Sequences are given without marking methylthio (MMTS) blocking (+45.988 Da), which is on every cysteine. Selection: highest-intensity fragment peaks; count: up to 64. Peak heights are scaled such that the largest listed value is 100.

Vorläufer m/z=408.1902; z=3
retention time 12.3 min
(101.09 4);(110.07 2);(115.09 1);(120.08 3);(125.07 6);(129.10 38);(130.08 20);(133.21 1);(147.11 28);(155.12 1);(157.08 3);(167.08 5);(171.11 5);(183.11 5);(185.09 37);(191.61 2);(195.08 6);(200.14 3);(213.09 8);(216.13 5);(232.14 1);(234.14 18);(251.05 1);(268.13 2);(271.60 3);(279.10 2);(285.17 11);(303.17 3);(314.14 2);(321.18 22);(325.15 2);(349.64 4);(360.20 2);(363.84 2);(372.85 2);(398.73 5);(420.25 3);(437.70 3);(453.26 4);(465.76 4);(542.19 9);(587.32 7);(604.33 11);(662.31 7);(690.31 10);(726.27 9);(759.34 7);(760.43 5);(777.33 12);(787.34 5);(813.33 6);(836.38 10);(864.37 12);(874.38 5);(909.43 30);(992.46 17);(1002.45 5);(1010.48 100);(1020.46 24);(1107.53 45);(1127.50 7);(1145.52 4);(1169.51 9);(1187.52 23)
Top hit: DPTCRPSVSSK
How sure: 0.99
Formula: C48H83N15O18S2
Monoisotopic mass: 1221.5482 Da
Precursor error: +0.5 ppm
Backbone bonds with an ion: 9 of 10
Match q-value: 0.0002
Measured neutral mass: 1221.549 Da
Residues whose order the peaks leave open: P6-S7
Identified fragments:
| m/z | ion |
|---|---|
| 147.11 | y1 |
| 234.14 | y2 |
| 321.18 | y3 |
| 420.25 | y4 |
| 604.33 | y6 |
| 760.43 | y7 |
| 909.43 | y8 |
| 1010.48 | y9 |
| 1107.53 | y10 |
| 213.09 | b2 |
| 314.14 | b3 |
| 130.08 | y1-NH3 |
| 216.13 | y2-H2O |
| 303.17 | y3-H2O |
| 992.46 | y9-H2O |
| 195.08 | b2-H2O |
| 349.64 | b6-H2O 2+ |
| 185.09 | a2 |
| 251.05 | internal TC |

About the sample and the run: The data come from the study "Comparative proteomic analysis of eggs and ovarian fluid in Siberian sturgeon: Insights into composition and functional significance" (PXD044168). Species: Acipenser baerii. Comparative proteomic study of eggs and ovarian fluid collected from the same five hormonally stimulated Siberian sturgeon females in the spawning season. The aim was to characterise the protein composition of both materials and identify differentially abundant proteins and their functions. Digestion: trypsin. The instrument in this experiment was Orbitrap Exploris 480.